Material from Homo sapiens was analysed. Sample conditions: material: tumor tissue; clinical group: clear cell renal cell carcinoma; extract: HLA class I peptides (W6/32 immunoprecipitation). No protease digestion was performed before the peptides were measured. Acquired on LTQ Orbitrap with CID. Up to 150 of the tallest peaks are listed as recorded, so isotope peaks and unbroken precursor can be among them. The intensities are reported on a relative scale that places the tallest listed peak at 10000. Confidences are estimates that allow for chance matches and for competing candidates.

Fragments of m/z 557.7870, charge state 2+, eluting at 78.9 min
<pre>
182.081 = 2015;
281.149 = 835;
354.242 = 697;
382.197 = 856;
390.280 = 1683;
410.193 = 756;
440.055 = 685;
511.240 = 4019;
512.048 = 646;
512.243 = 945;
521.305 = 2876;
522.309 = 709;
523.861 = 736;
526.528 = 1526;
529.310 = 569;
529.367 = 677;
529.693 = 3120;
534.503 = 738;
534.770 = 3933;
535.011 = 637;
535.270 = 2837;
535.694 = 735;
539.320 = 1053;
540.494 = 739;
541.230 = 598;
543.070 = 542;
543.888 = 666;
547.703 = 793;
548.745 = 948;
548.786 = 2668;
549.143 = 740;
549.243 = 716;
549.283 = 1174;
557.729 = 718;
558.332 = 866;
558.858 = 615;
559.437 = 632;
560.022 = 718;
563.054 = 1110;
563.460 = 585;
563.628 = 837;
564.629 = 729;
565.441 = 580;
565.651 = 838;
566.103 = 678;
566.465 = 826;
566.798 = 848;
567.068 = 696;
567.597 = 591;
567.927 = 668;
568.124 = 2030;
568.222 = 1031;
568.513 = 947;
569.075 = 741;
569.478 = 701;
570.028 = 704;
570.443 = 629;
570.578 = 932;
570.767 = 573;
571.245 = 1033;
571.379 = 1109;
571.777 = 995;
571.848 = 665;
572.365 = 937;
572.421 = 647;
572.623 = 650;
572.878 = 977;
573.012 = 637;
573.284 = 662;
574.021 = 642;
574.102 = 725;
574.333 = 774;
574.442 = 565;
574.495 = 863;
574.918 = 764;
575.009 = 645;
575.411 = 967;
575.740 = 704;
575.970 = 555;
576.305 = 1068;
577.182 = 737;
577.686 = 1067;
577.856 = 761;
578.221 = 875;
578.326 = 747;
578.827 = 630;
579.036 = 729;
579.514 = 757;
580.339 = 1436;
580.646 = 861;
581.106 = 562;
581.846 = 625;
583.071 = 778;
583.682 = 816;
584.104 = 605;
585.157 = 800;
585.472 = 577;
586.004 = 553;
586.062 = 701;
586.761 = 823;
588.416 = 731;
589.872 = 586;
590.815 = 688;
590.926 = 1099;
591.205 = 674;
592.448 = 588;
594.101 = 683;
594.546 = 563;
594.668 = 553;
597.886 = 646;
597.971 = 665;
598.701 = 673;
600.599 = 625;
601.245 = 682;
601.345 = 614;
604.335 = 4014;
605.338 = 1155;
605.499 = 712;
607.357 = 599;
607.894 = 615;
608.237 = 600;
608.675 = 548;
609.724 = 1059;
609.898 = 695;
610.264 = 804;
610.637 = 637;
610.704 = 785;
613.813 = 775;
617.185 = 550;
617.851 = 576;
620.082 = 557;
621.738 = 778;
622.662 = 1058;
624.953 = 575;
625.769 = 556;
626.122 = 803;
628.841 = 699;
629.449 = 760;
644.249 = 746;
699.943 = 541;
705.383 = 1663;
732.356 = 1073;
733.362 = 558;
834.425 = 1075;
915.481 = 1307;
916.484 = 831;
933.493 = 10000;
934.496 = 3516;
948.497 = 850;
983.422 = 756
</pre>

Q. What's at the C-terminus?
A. It is tyrosine (Y).

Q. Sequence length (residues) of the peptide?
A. Peptide length = 9 residues.

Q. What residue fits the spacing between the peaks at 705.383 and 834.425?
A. The interval measures 129.042 and matches glutamate (E), residue mass 129.043.

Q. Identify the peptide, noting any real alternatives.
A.
1. LITFETEVY - fairly high, 95%

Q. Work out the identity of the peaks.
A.
182.081 → y1 +Y
281.149 → y2 +V
410.193 → y3 +E
511.240 → y4 +T
604.335 → b5
705.383 → b6 +T
834.425 → b7 +E
933.493 → b8 +V
915.481 → b8-18
548.786 → prec-18(2+)
512.243 → y4 M+1
549.283 → prec-18(2+) M+1
605.338 → b5 M+1
916.484 → b8-18 M+1
934.496 → b8 M+1

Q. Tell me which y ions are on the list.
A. y1, y2, y3 and y4.

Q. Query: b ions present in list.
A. b5, b6, b7 and b8.